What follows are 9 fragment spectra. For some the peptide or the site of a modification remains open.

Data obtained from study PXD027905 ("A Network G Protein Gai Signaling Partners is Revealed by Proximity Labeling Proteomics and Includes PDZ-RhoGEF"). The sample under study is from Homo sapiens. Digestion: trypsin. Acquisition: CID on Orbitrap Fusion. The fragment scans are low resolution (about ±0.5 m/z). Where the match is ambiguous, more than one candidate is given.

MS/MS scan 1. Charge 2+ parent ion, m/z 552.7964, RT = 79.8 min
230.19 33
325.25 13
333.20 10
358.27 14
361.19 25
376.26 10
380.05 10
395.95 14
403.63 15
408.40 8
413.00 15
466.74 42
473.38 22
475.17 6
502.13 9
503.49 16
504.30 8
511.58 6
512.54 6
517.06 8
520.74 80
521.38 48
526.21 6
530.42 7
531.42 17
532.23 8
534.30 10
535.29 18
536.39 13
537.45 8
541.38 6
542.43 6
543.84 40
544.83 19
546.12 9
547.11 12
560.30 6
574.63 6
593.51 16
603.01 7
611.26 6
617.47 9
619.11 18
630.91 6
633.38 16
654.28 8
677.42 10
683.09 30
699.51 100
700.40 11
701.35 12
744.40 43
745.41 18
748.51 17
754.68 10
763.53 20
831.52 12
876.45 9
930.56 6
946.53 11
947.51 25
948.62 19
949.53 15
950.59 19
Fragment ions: 333.20 -> a1, 361.19 -> b1, 503.49 -> a3 or y4, 531.42 -> b3, 532.23 -> b3 isotope, 543.84 -> p-H2O++, 699.51 -> b5, 700.40 -> b5 isotope, 744.40 -> y7, 745.41 -> y7 isotope, 930.56 -> b7
ID: (tmt)-MVAAPC(cam)AR [uncertain]; or (tmt)-MPGNAMVR [outside chance]
Observed mass: 1103.578 Da

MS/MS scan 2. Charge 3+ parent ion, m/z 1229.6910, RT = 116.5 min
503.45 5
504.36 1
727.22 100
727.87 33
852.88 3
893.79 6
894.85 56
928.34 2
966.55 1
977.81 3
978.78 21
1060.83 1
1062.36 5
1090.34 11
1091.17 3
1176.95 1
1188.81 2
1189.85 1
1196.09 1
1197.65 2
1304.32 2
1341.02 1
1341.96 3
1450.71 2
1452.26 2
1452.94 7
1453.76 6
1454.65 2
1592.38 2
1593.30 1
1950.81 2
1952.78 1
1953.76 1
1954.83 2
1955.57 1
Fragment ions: -
ID: unknown
Observed mass: 3686.051 Da

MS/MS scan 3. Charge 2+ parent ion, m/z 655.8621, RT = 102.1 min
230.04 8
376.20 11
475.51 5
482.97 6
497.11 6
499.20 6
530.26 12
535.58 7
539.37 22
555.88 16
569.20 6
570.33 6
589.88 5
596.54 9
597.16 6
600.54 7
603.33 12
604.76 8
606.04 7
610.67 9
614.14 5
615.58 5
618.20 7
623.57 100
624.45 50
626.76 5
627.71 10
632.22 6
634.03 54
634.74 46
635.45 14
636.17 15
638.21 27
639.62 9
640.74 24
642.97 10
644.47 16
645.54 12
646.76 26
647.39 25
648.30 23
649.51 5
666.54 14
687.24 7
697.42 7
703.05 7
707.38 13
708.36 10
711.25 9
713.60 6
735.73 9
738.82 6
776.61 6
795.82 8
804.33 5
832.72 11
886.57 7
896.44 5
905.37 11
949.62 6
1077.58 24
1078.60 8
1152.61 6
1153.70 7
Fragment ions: -
ID: none found
Observed mass: 1309.710 Da

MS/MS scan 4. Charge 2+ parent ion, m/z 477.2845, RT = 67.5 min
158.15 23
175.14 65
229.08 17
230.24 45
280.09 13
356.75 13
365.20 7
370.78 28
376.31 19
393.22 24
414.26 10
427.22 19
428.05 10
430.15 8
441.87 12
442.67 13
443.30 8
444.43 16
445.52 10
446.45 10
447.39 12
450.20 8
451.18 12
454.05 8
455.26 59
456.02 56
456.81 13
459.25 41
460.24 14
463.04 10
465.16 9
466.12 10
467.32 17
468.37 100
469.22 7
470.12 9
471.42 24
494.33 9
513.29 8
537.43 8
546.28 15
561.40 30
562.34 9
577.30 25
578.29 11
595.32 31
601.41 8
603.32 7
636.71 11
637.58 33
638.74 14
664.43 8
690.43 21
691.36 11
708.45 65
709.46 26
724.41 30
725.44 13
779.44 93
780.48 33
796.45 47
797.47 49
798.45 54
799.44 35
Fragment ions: -
ID: no confident match
Observed mass: 952.554 Da

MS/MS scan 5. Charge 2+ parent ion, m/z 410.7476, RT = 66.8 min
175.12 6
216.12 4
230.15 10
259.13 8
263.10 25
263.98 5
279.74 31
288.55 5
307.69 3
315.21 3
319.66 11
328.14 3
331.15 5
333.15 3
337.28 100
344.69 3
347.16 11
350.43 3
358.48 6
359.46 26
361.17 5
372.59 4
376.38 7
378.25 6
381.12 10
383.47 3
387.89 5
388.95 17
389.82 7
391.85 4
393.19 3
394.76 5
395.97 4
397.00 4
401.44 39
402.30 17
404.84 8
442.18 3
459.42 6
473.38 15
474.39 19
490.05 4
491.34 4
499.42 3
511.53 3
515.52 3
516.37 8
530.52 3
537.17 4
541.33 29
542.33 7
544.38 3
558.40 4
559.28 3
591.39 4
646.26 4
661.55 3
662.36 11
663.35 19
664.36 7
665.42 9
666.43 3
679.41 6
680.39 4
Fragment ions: -
ID: none found
Observed mass: 819.481 Da

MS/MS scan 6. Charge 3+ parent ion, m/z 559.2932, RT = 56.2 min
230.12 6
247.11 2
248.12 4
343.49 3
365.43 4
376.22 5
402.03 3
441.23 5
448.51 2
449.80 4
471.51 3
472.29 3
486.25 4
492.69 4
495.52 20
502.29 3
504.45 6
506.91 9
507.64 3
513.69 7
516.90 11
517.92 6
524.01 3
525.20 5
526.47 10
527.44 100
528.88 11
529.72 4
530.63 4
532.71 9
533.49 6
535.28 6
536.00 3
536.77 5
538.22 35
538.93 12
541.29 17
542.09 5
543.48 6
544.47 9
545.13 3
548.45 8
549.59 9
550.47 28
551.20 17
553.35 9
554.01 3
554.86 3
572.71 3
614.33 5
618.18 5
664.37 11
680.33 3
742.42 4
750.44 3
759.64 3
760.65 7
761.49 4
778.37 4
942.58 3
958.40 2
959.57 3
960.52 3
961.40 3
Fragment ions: 449.80 -> y5++, 504.45 -> y2, 506.91 -> b7++, 553.35 -> p-H2O+++, 664.37 -> y3, 680.33 -> y9++, 778.37 -> b5
ID: (tmt)-SSLTC(cam)PHC(cam)QK(tmt) [probable]
Explained intensity: 9%
Bond coverage: 4 of 9
Observed mass: 1674.858 Da

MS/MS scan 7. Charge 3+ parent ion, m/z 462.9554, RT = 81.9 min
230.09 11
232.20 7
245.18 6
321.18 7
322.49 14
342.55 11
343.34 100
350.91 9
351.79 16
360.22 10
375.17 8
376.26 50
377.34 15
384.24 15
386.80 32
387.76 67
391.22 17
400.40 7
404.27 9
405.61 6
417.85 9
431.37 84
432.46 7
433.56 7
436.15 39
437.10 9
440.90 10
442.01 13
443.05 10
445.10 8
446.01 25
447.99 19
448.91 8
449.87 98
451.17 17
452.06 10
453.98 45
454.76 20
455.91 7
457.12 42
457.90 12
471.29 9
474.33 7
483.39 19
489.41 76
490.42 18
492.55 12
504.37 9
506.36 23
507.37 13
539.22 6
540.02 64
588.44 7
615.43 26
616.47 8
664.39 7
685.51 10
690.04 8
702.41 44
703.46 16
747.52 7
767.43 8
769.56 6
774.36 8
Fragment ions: 245.18 -> y2++, 343.34 -> y4++, 351.79 -> b4++, 376.26 -> y1, 377.34 -> y1 isotope, 386.80 -> y5++, 400.40 -> b5++, 440.90 -> b6-H2O++, 449.87 -> b6++, 457.12 -> p-H2O+++, 471.29 -> y2-H2O, 489.41 -> y2, 490.42 -> y2 isotope, 506.36 -> b7++, 588.44 -> y3, 615.43 -> b3, 616.47 -> b3 isotope, 685.51 -> y4, 702.41 -> b4, 703.46 -> b4 isotope
ID: (tmt)-HTFSPVIK(tmt) [favoured]
Observed mass: 1385.844 Da

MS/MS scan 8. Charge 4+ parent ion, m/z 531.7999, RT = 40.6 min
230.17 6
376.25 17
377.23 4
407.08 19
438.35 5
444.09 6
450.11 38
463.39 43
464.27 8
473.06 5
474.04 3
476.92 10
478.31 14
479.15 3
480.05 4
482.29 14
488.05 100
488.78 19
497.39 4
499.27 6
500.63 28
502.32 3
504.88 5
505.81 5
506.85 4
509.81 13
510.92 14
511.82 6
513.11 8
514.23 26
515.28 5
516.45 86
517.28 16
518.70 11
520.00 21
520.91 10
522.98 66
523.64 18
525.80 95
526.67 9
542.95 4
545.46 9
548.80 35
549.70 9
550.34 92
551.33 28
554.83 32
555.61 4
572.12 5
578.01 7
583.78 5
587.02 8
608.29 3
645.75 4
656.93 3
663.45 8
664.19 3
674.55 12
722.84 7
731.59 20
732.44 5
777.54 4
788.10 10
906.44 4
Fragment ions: 376.25 -> y1, 377.23 -> y1 isotope, 407.08 -> b6+++, 450.11 -> b7+++, 463.39 -> y2, 464.27 -> y2 isotope, 476.92 -> b4++, 488.05 -> b8+++, 518.70 -> y7++, 525.80 -> b9+++, 545.46 -> b5++, 550.34 -> y3, 551.33 -> y3 isotope, 554.83 -> b10+++, 587.02 -> y8++, 663.45 -> y4, 674.55 -> b7++, 731.59 -> b8++, 777.54 -> y5, 788.10 -> b9++, 906.44 -> y6
ID: (tmt)-K(tmt)NNHHEENISSK(tmt) [probable]
Explained intensity: 52%
Bond coverage: 8 of 11
Observed mass: 2123.170 Da

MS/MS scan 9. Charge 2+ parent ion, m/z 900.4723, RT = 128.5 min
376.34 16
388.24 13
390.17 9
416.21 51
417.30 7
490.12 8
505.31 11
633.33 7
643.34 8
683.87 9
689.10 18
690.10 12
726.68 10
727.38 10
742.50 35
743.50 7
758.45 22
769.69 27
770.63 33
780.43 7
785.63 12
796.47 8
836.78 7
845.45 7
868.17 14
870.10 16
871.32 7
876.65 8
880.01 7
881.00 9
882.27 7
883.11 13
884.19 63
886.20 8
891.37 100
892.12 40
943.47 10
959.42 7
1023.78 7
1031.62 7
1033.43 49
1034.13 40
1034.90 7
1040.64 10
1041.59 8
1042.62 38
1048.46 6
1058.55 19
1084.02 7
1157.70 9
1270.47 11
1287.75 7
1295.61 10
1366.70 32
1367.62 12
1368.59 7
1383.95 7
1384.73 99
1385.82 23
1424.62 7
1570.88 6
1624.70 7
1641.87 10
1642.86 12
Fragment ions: -
ID: not identified
Observed mass: 1798.930 Da